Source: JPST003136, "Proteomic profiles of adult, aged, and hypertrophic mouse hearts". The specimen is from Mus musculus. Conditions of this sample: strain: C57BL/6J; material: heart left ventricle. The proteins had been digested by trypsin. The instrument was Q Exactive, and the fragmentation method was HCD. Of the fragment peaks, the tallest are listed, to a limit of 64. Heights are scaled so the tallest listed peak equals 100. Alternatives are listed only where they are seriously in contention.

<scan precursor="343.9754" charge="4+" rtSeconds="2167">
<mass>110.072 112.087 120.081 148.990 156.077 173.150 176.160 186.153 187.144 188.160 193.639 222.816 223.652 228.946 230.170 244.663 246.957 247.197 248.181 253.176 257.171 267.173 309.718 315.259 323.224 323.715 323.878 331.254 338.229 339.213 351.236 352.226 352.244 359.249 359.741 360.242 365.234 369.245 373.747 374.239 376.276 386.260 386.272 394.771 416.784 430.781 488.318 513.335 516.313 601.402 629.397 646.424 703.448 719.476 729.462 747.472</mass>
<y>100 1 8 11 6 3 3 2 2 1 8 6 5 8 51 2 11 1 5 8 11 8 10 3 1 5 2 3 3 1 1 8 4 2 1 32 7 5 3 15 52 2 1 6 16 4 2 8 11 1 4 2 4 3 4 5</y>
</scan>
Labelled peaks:
mz,ion
110.072,immonium H
112.087,immonium R-NH3
120.081,immonium F
193.639,b1²⁺
230.170,whole tag
257.171,y2²⁺
267.173,b2²⁺
323.715,b3²⁺
359.249,y1-NH3
365.234,b4-H2O²⁺
374.239,b4²⁺
376.276,y1
386.272,b1
430.781,b5²⁺
513.335,y2
516.313,b2-NH3
629.397,b3-NH3
646.424,b3
719.476,a4
729.462,b4-H2O
747.472,b4
Plausible peptides:
  (+229.16)-RFLTLHK(+229.16) - very strong, 99%
Theoretical neutral mass: 1371.8756 Da | Precursor mass error: -2.3 ppm | Matched intensity: 63% | Backbone bonds with an ion: 6 of 6 | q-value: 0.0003 | Source protein: Titin (Ttn, A2ASS6) | Location: 13240-13246 | Observed mass: 1371.872 Da | Order taken from the database: none